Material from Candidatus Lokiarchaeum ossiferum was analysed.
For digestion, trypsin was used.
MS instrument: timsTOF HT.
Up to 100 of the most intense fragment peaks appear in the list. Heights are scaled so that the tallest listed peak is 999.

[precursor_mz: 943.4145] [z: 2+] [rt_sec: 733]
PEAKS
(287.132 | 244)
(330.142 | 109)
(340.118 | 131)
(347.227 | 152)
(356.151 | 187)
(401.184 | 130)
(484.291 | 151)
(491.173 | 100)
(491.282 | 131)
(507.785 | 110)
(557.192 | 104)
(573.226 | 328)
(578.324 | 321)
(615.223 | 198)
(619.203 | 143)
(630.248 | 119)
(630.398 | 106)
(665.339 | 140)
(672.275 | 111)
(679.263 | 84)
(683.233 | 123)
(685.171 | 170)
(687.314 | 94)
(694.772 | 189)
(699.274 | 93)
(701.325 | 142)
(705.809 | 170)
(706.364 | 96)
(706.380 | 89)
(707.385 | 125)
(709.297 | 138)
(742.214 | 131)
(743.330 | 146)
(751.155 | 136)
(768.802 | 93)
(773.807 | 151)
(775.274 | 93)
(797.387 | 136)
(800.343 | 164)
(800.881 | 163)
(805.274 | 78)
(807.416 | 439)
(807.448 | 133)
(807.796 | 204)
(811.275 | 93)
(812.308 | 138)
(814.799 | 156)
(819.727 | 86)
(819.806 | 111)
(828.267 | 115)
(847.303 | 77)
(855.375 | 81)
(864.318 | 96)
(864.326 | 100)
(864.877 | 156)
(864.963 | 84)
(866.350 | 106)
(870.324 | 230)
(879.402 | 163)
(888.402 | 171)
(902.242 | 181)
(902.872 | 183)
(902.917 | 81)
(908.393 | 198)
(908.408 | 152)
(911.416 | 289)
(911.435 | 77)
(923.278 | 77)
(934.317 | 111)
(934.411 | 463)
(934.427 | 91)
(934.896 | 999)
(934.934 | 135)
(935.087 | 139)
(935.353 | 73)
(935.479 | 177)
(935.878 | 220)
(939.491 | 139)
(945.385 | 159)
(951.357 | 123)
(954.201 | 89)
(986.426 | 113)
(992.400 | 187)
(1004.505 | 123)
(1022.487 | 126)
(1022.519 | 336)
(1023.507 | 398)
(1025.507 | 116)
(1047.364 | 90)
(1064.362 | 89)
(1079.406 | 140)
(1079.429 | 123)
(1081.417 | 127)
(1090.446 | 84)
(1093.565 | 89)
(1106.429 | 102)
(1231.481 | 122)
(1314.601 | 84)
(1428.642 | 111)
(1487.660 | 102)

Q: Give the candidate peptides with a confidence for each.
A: ASGANGDGSM[Oxidation]SQTQSGSTVK
Match probability: 99%
Other contenders: n/a

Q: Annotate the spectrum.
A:
287.13	b_4
330.14	internal-SGAN
347.23	y_3
401.18	b_5
491.28	y_5
573.23	b_7
578.32	y_6
630.25	b_8
699.27	b_9-H2O
705.81	y_14-H2O 2+
706.38	y_7
743.33	y_15 2+
800.34	y_16 2+
807.42	y_8
847.30	b_10-NH3
855.38	y_18-H2O 2+
864.32	b_10
911.42	parent-CH4SO 2+
934.32	b_11-NH3
934.41	parent-H2O 2+
934.90	parent-NH3 2+
935.48	y_9
951.36	b_11
1004.51	y_10-H2O
1022.52	y_10
1079.41	b_12
1428.64	y_14

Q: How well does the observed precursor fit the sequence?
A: Referenced to the computed m/z of 943.4133, the error is +1.3 ppm.

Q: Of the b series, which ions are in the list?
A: b4, b5, b7, b8, b10, b11 and b12.

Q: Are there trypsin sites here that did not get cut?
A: There are none.